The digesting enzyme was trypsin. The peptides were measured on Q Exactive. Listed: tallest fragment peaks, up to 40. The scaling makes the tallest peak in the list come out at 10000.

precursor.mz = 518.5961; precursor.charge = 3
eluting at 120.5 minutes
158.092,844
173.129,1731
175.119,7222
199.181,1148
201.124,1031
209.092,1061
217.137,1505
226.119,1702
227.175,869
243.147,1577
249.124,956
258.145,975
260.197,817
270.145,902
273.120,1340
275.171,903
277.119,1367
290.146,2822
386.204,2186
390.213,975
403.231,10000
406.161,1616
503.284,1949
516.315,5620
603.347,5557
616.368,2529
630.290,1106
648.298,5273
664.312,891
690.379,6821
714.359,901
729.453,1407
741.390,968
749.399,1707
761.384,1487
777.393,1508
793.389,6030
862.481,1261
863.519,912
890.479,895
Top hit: NKFEELCSSLIDR
Probability correct: 0.99
Theoretical neutral mass: 1552.7555 Da
Precursor mass error: +7.0 ppm
Share of listed intensity explained: 77%
Backbone bonds with an ion: 10 of 12
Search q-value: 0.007
Neutral mass: 1552.766 Da
Peak assignments:
158.092,844 y1-NH3
173.129,1731 int(SL-CO)
175.119,7222 y1
199.181,1148 int(LI-CO)
201.124,1031 int(SL)
209.092,1061 none
217.137,1505 none
226.119,1702 b2-NH3
227.175,869 int(LI)
243.147,1577 b2
249.124,956 int(FE-CO)
258.145,975 none
260.197,817 none
270.145,902 none
273.120,1340 y2-NH3
275.171,903 none
277.119,1367 int(FE)
290.146,2822 y2
386.204,2186 y3-NH3
390.213,975 b3
403.231,10000 y3
406.161,1616 int(FEE)
503.284,1949 none
516.315,5620 y4
603.347,5557 y5
616.368,2529 none
630.290,1106 b5-H2O
648.298,5273 b5
664.312,891 none
690.379,6821 y6
714.359,901 none
729.453,1407 none
741.390,968 none
749.399,1707 none
761.384,1487 b6
777.393,1508 none
793.389,6030 y7
862.481,1261 none
863.519,912 none
890.479,895 none